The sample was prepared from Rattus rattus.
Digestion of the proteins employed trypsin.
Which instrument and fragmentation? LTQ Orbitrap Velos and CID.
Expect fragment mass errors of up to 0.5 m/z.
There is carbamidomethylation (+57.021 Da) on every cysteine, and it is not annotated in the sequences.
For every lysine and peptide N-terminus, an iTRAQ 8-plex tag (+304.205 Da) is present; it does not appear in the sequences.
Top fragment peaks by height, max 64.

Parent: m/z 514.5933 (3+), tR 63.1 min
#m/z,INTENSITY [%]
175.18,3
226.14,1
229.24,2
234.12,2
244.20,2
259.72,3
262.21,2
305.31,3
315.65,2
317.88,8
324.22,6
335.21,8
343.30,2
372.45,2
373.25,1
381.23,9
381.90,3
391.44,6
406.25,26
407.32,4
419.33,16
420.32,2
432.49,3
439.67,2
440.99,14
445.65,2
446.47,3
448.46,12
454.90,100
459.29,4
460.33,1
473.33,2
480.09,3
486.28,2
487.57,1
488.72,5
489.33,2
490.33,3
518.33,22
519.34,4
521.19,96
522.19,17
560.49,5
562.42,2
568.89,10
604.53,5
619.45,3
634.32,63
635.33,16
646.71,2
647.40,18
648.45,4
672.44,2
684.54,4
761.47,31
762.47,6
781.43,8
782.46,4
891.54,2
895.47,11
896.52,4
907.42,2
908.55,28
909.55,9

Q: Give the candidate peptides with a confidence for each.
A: NVENFLDACR
Match probability: 0.99

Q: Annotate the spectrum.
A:
mz,ion
454.90,b5(2+)
521.19,y4
634.32,y5
761.47,b4
908.55,b5
406.25,y3
518.33,b2
647.40,b3
522.19,y4 13C
419.33,b1
635.33,y5 13C
448.46,y7(2+)
895.47,y7
568.89,b7(2+)
909.55,b5 13C
381.23,b4(2+)
781.43,y6
317.88,y5(2+)
335.21,y2
762.47,b4 13C
604.53,b8(2+)
684.54,b9(2+)
407.32,y3 13C
519.34,b2 13C
896.52,y7 13C
782.46,y6 13C
648.45,b3 13C
175.18,y1
490.33,a2
619.45,a3
891.54,b5-NH3
562.42,y9(2+)
420.32,b1 13C

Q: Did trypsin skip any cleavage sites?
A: No missed cleavages.

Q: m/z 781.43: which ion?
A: That peak, m/z 781.43, is y6: the last 6 residues (FLDACR), charge 1+.

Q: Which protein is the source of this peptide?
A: Leucine rich repeats and calponin homology domain containing 3 (Lrch3, D3ZWD1, Rattus norvegicus), residues 709 to 718.